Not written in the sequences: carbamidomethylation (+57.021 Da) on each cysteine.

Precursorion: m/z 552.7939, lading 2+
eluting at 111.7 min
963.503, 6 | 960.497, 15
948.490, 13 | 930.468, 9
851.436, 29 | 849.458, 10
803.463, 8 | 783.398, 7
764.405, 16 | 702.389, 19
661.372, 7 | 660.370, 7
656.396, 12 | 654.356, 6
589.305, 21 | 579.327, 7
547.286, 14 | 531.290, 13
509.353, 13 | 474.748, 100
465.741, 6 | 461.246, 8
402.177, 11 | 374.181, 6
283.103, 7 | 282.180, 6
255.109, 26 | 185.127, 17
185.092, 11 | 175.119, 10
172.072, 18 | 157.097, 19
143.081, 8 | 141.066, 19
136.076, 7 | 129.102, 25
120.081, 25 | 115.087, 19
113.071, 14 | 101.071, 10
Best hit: (carb)-LPSGQYLQR, 0.99
Calculated mass: 1103.5724 Da; Precursor error: +0.8 ppm; Backbone bonds with an ion: 5 of 8; Species: Homo sapiens; Neutral mass: 1103.573 Da; Residues the ladder does not order: G4-Q5, Y6-Q8
Annotation: {"immonium Q": 101.07, "a1": 129.10, "immonium Y": 136.08, "b1": 157.10, "y1": 175.12, "y8-H2O 2+": 465.74, "y8 2+": 474.75, "y4": 579.33, "y6": 764.41, "y7": 851.44, "b8": 930.47, "y8": 948.49}

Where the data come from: Sample origin: Homo sapiens. Conditions of this sample: material: cells; strain: 143B.TK- and its rho0 derivative (mixed); method: SILAC labelling, Q Exactive; silac mix: rho0 cells versus parental 143B.TK- cells. Digestion protease: trypsin. Acquired with HCD fragmentation.